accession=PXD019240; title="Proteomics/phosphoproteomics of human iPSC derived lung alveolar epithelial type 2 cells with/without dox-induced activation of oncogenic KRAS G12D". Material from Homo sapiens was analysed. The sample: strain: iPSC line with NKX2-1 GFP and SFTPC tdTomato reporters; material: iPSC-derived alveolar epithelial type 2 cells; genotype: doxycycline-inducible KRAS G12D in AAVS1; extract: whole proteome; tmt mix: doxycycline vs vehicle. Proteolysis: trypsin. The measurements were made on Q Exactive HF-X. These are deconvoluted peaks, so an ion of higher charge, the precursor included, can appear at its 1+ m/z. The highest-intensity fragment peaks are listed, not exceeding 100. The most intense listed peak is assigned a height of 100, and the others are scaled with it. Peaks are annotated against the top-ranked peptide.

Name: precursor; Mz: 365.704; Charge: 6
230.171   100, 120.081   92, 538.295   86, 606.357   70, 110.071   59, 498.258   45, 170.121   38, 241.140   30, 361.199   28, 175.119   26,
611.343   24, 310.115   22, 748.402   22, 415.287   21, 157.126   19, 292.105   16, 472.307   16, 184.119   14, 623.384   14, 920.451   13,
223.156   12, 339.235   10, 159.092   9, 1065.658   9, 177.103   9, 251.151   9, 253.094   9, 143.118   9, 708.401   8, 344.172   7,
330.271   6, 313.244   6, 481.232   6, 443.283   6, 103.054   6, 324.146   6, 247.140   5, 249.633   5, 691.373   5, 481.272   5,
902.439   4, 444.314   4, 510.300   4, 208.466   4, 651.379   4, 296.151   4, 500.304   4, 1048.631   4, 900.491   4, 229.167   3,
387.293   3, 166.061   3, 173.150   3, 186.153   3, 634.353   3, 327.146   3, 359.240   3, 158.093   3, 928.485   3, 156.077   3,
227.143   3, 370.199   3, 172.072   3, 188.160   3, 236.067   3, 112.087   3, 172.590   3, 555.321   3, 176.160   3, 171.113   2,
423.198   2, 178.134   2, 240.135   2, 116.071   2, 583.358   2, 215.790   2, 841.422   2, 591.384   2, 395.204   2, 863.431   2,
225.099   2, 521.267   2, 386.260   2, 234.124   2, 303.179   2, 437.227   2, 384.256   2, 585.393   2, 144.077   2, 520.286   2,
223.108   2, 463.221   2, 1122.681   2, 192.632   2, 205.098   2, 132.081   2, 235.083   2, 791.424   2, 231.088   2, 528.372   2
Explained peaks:
y1	175.119
y2	361.199
y3	498.258
y3^2	249.633
y4	611.343
y5	748.402
y6	863.431
y7	920.451
b1^2	184.119
b2	481.272
b2^2	241.140
b3	538.295
b4	651.379
b5	708.401
b6	1065.658
b7	1122.681
y1-NH3	158.093
y2-NH3	344.172
y2-NH3^2	172.590
y3-NH3	481.232
y7-H2O	902.439
b3-H2O	520.286
b3-NH3	521.267
b4-NH3	634.353
b5-NH3	691.373
b6-NH3	1048.631
a1	339.235
a3	510.300
a4	623.384
internal GL-CO	143.118
internal NG-CO	144.077
internal GL	171.113
internal NG	172.072
internal GF-CO	177.103
internal GF	205.098
internal HI-CO	223.156
internal DH-CO	225.099
internal HI	251.151
internal DH	253.094
internal HW-CO	296.151
internal GDH	310.115
internal HW	324.146
internal GK[+229.1629]-CO	387.293
internal GK[+229.1629]	415.287
internal GDHI	423.198
internal IHW	437.227
internal GK[+229.1629]G	472.307
internal LGK[+229.1629]	528.372
internal GLGK[+229.1629]	585.393
immonium H	110.071
immonium R-NH3	112.087
immonium F	120.081
immonium W	159.092
intact tag	230.171
First choice: [+229.1629]-HNGLGK[+229.1629]GFGDHIHWR, probability 0.99
Calculated monoisotopic mass: 2188.1808 Da; Backbone bonds with an ion: 14 of 14; Protein's organism: Homo sapiens; Observed mass: 2188.180 Da; Termini: one end was not made by the enzyme; Order not shown by the fragments: none